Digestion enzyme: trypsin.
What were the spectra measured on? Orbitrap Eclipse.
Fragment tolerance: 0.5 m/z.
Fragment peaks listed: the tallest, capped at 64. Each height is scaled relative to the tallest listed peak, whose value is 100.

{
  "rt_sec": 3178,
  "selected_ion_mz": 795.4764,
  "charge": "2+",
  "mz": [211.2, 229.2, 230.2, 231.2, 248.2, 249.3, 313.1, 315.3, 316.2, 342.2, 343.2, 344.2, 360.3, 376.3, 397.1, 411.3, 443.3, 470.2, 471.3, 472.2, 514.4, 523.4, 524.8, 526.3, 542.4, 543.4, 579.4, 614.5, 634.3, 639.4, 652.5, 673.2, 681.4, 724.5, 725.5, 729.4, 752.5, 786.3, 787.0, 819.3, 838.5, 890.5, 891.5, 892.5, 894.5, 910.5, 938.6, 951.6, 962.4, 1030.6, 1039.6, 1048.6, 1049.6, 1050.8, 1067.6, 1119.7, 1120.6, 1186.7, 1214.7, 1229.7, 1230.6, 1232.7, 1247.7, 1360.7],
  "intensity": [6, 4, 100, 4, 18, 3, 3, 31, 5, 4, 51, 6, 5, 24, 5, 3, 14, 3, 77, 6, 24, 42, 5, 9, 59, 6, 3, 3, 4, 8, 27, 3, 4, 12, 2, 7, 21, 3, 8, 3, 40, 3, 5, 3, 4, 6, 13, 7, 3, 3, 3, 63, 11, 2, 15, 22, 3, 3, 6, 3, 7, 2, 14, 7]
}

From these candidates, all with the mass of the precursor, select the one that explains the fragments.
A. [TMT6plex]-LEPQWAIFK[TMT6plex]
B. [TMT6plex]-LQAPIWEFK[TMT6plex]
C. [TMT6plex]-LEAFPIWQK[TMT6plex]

B, [TMT6plex]-LQAPIWEFK[TMT6plex]. Count of matched b and y ions: 7 for A, 17 for B and 7 for C.

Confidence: high
Ion assignments: 315.3 [a1], 343.2 [b1], 376.3 [y1], 443.3 [a2], 471.3 [b2], 472.2 [b2 13C], 514.4 [a3], 523.4 [y2], 524.8 [y6 2+], 542.4 [b3], 543.4 [b3 13C], 634.3 [y3-H2O], 639.4 [b4], 652.5 [y3], 724.5 [a5], 752.5 [b5], 838.5 [y4], 938.6 [b6], 951.6 [y5], 1030.6 [y6-H2O], 1039.6 [a7], 1048.6 [y6], 1067.6 [b7], 1119.7 [y7], 1120.6 [y7 13C], 1186.7 [a8], 1214.7 [b8], 1229.7 [y8-H2O], 1230.6 [y8-NH3], 1247.7 [y8]